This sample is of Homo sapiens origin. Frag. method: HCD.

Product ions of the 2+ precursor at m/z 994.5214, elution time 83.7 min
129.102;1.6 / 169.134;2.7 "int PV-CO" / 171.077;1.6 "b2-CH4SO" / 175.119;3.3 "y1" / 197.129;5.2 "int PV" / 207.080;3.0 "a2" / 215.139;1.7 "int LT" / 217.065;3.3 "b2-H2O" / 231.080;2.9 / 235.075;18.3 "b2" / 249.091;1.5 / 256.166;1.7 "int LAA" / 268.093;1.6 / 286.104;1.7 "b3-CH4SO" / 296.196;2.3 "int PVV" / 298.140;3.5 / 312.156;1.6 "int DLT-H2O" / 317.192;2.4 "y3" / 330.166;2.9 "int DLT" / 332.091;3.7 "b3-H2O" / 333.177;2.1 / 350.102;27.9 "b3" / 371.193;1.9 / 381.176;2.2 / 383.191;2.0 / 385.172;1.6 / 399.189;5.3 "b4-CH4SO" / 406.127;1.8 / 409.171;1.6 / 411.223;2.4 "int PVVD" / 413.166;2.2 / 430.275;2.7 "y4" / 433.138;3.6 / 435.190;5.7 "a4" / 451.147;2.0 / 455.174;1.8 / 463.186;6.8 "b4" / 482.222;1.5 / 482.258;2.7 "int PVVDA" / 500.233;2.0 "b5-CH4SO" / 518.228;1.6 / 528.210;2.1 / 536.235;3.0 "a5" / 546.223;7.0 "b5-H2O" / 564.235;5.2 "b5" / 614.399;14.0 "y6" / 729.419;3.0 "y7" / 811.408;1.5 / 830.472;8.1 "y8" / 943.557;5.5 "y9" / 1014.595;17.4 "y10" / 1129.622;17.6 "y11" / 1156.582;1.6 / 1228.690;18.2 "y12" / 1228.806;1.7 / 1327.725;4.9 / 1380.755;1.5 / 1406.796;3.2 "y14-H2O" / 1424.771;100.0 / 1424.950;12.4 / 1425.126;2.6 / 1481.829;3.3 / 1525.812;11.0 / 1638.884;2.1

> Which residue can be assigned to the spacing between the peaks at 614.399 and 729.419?
That is a gap of 115.020, so it matches aspartate (D) (residue mass 115.027).

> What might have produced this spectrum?
M[Oxidation]SDLTPVVDAITDALLAAR (99%)

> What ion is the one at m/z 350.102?
The m/z 350.102 peak is b3, meaning the first 3 residues (MSD), charge 1+.

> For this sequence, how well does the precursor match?
The calculated m/z is 994.5221, so the error is -0.7 ppm.

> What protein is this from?
11-beta-hydroxysteroid dehydrogenase type 2 (HSD11B2, P80365), residues 315 to 333.

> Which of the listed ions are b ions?
b2, b3, b4 and b5.